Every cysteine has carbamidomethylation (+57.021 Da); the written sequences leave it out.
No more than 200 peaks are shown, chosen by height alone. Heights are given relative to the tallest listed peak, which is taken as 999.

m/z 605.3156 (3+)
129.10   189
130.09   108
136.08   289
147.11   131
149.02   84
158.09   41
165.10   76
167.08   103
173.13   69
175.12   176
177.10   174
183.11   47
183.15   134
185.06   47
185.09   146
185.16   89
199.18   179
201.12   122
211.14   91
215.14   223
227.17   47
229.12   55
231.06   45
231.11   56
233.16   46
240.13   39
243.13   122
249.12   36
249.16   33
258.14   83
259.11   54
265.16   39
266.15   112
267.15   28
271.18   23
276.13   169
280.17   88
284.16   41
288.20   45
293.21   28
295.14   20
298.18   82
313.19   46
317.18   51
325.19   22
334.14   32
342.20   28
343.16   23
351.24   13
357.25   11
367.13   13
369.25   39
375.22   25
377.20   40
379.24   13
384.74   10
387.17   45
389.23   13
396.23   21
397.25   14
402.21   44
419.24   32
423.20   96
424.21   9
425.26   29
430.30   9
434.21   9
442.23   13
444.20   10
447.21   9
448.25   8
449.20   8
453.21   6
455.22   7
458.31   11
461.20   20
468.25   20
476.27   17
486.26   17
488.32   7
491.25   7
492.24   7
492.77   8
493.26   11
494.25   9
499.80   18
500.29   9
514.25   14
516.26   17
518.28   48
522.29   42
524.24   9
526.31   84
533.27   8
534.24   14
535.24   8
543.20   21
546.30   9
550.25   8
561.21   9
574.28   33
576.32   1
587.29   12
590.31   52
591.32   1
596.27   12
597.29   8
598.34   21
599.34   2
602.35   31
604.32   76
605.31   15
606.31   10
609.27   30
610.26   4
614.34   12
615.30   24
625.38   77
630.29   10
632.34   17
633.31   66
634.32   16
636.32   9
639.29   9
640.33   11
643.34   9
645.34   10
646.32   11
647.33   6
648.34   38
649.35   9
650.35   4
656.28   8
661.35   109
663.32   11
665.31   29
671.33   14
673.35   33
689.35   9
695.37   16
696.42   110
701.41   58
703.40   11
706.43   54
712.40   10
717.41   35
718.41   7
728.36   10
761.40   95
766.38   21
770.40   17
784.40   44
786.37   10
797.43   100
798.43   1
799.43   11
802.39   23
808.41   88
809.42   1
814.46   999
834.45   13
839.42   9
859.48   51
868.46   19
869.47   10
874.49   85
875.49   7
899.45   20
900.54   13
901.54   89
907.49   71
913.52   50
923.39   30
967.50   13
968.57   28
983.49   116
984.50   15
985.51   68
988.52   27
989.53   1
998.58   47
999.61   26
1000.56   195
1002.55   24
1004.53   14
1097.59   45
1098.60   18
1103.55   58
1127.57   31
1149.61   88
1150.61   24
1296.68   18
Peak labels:
y(1)-H2O 129.10
y(1)-NH3 130.09
y(1) 147.11
a(2) 215.14
b(2) 243.13
y(2)-H2O 258.14
y(8)-H2O++ 492.77
y(8)-NH3++ 493.26
y(4) 518.28
y(5)-H2O 615.30
y(5) 633.31
b(10)-NH3++ 640.33
y(6) 761.40
y(7) 874.49
y(7) M+1 875.49
y(8)-NH3 985.51
y(8) 1002.55
y(9) 1149.61
y(9) M+1 1150.61
b(10) 1296.68
Hits:
1. LEFQFFQIKDELEK (confidence 0.90)
Theoretical neutral mass: 1812.9298 Da; Precursor error: -2.7 ppm; Share of listed intensity explained: 16%; Bonds covered: 8 of 13; Protein match: Putative p30 dbc protein (G4VSY1); Position in protein: 750-763; Species: Schistosoma mansoni; Residues whose order the peaks leave open: L1-E2, F3-F5, E11-E13

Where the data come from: Derived from Schistosoma mansoni. Experimental condition: material: male head; time: adult, 45 days after mouse infection; sex: male. The protease used was trypsin.